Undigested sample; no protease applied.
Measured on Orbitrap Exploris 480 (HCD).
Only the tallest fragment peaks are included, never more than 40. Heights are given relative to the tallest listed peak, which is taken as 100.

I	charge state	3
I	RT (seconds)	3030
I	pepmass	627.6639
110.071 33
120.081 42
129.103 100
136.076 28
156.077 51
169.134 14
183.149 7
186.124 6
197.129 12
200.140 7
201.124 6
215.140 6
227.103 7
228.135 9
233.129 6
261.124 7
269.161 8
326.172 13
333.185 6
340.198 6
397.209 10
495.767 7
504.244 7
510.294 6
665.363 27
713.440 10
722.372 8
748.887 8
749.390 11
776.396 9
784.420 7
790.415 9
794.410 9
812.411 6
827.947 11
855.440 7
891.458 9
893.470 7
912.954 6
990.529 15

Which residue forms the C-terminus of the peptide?
H, that is, histidine.

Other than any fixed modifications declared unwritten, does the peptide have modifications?
Yes, this peptide has acetylation on the N-terminus.

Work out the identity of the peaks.
156.077 [y1]; 269.161 [y2]; 340.198 [y3]; 665.363 [y6]; 333.185 [y6++]; 794.410 [y7]; 893.470 [y8]; 990.529 [y9]; 495.767 [y9++]; 261.124 [b2]; 504.244 [b4]; 790.415 [b7]; 891.458 [b8]; 776.396 [y7-H2O]; 233.129 [a2]; 169.134 [int. PV-CO]; 186.124 [int. GK]; 197.129 [int. PV]; 227.103 [int. EP]; 326.172 [int. PVE]; 397.209 [int. PEVA]; 510.294 [int. PEVAI]; 110.071 [immonium H]; 120.081 [immonium F]

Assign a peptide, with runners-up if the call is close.
[Acetyl]-AFKDTGKTPVEPEVAIH
Match probability: 0.99

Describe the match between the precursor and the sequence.
Calculated m/z 627.6633 implies an error of +1.0 ppm.

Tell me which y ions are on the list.
y1, y2, y3, y6, y7, y8 and y9.

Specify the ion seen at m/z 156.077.
mz=156.077; ion=y1; description=the last residue (H), charge 1+